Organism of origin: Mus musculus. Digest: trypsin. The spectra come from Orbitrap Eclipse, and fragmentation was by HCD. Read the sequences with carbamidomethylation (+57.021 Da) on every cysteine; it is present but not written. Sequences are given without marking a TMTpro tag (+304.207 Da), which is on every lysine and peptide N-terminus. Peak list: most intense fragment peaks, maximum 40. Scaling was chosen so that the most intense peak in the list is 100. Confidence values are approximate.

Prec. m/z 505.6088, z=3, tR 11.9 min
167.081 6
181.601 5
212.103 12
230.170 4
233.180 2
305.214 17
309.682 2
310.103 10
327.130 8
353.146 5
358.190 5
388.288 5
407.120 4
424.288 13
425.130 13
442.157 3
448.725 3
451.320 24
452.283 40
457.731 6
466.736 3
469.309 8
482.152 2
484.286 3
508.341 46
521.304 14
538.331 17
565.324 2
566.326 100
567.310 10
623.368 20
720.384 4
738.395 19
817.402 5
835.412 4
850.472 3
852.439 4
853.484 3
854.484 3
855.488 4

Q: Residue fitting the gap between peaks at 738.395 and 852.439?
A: The observed gap, 114.044, agrees with the residue mass of asparagine (N), 114.043.

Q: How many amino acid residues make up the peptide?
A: Length: 8 residues.

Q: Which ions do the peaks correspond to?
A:
566.326 → b2
508.341 → y2
452.283 → b1
451.320 → y1
623.368 → y3
738.395 → y4
305.214 → cleaved tag
538.331 → a2
424.288 → a1
212.103 → internal NP
327.130 → internal PND
720.384 → y4-18
835.412 → y5-17
852.439 → y5
466.736 → y6-17^2
442.157 → internal PNDD

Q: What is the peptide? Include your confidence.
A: FNPNDDGK
Confidence: 99%

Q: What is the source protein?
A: N-alpha-acetyltransferase 15, NatA auxiliary subunit (Naa15, Q80UM3), residues 359 to 366.

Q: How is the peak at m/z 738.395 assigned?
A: The signal at m/z 738.395 is annotated y4: the last 4 residues (DDGK), charge 1+.